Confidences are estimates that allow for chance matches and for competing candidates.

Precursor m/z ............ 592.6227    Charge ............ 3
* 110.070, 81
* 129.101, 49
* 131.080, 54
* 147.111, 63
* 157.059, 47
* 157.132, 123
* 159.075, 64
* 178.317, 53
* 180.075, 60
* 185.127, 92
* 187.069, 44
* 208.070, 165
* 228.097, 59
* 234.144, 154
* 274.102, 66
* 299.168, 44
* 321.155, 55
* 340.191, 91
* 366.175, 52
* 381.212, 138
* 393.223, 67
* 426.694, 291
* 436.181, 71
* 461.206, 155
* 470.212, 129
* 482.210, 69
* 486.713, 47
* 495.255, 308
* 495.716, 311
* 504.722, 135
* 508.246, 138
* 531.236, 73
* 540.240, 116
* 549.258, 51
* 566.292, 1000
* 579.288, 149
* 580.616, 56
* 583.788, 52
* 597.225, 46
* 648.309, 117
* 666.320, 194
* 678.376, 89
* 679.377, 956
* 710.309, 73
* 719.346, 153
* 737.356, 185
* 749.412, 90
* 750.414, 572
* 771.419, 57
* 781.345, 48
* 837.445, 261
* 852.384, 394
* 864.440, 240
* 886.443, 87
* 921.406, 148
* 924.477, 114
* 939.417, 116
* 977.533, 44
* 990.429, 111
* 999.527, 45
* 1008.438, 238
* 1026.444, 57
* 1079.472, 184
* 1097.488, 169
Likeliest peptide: AALHDASADSSALANFSK (99%)
Chemical formula: C75H118N22O28
Precursor mass error: -1.3 ppm
Cleavages seen: 14 of 17
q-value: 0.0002
Precursor neutral mass: 1774.846 Da
Ion assignments: y1 147.111 | y2 234.144 | y3 381.212 | y4 495.255 | y5 566.292 | y6 679.377 | y6++ 340.191 | y7 750.414 | y8 837.445 | y9 924.477 | b4 393.223 | b5 508.246 | b6 579.288 | b7 666.320 | b8 737.356 | b9 852.384 | b9++ 426.694 | b10 939.417 | b10++ 470.212 | b11 1026.444 | b12 1097.488 | y1-H2O 129.101 | b7-H2O 648.309 | b8-H2O 719.346 | b10-H2O 921.406 | b10-H2O++ 461.206 | b11-H2O 1008.438 | b11-H2O++ 504.722 | b12-H2O 1079.472 | b12-H2O++ 540.240 | int AS-CO 131.080 | int AL-CO 157.132 | int AS 159.075 | int AL 185.127 | int DA 187.069 | int DAS 274.102 | int LAN 299.168 | int LHD 366.175 | imm(H) 110.070

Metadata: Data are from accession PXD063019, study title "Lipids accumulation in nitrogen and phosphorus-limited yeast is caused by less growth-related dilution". The study's record names Yarrowia lipolytica and Rhodotorula toruloides. Sample details: strain: IFO0880; material: cells; method: label-free data-dependent acquisition, Orbitrap Fusion Lumos. Digest: trypsin. Method used for fragmentation: HCD.